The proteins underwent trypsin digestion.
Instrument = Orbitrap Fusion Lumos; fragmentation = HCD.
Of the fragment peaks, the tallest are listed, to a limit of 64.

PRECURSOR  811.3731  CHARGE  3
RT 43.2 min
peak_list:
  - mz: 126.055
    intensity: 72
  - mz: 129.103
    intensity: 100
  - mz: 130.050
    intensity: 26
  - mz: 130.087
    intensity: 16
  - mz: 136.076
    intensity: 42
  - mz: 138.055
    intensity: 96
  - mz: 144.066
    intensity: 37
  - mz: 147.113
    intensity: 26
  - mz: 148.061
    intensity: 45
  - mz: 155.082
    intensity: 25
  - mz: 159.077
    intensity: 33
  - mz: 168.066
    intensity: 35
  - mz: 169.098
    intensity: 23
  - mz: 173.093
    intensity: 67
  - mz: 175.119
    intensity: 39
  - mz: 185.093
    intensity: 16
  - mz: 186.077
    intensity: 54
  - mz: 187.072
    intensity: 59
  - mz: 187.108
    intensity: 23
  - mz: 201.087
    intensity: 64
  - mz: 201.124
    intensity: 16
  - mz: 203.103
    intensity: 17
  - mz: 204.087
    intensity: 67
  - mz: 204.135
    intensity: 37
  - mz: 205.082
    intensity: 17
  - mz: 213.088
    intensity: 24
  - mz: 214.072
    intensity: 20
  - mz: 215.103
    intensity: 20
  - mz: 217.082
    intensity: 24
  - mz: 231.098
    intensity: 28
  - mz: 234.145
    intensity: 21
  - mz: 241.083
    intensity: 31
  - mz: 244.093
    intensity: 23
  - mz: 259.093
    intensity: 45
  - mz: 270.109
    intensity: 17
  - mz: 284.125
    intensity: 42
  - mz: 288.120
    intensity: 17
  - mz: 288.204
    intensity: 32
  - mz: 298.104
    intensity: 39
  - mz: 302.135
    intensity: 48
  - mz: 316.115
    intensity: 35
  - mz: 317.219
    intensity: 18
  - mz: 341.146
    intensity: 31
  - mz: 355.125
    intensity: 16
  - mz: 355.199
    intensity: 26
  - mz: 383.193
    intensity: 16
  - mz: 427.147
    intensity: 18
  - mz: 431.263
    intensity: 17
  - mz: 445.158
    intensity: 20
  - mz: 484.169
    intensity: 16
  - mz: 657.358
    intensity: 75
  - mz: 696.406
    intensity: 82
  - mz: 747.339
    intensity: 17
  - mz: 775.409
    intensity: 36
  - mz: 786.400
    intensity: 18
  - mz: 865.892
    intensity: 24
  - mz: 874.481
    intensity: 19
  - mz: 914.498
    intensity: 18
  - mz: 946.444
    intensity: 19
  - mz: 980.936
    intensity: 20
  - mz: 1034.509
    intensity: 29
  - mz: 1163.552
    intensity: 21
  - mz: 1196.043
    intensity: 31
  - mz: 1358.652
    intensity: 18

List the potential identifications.
AETGLTEGEGEGEEEKEPENLGK [99%]

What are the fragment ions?
147.113 y1, 204.135 y2, 317.219 y3, 431.263 y4, 657.358 y6, 786.400 y7, 914.498 y8, 1358.652 y12, 865.892 y16^2+, 980.936 y18^2+, 201.087 b2, 302.135 b3, 129.103 y1-18, 130.087 y1-17, 187.108 y2-17, 284.125 b3-18, 341.146 b4-18, 173.093 a2, 244.093 int. GEG, 270.109 int. ETG-18, 288.120 int. ETG, 298.104 int. EGE-18, 316.115 int. EGE, 355.199 int. KEP, 445.158 int. EGEE

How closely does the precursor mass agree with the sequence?
Calculation gives m/z 811.3698, hence an error of +4.1 ppm.